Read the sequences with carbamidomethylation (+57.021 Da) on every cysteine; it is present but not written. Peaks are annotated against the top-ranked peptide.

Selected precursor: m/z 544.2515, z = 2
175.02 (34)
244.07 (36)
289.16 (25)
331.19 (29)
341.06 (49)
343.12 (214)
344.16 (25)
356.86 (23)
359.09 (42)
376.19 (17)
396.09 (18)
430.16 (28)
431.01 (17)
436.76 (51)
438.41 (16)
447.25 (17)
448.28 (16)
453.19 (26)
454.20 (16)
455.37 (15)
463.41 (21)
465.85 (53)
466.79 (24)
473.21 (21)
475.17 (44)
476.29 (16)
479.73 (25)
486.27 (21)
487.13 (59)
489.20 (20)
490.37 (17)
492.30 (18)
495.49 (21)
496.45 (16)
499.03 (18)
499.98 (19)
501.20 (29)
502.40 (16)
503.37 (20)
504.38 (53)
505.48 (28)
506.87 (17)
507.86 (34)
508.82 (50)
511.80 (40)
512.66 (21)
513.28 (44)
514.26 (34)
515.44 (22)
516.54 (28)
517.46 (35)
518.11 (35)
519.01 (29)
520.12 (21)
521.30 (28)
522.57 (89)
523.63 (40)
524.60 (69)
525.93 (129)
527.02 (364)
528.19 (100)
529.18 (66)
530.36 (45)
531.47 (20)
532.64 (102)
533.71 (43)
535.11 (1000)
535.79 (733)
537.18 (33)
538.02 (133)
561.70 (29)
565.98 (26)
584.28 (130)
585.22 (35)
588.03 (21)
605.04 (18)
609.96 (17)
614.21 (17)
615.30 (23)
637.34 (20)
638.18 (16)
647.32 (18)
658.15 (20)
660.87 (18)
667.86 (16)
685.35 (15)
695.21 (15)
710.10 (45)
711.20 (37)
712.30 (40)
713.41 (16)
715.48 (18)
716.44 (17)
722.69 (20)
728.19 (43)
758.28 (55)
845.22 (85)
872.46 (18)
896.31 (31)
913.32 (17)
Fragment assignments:
- y1, 175.02
- y3, 343.12
- b3-NH3, 359.09
- y4, 430.16
- b4-H2O, 486.27
- b4-NH3, 487.13
- y5, 527.02
- y5 isotope, 528.19
- prec-H2O²⁺, 535.11
- y6, 584.28
- y6 isotope, 585.22
- y7, 712.30
- y7 isotope, 713.41
- b7-NH3, 728.19
- b9-NH3, 896.31
Candidate: QSCQGPSPAR
Match confidence: 0.99
Runners-up: n/a
Elemental formula: C42H70N16O16S; Calculated monoisotopic mass: 1086.4876 Da; Cleavages seen: 6 of 9; Observed mass: 1086.488 Da; Residues whose order the peaks leave open: Q1-C3, P8-A9

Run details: The measurements used Orbitrap Fusion ETD as the mass spectrometer and CID for fragmentation. Fragment m/z values are accurate only to about 0.5. Source: synthetic peptides.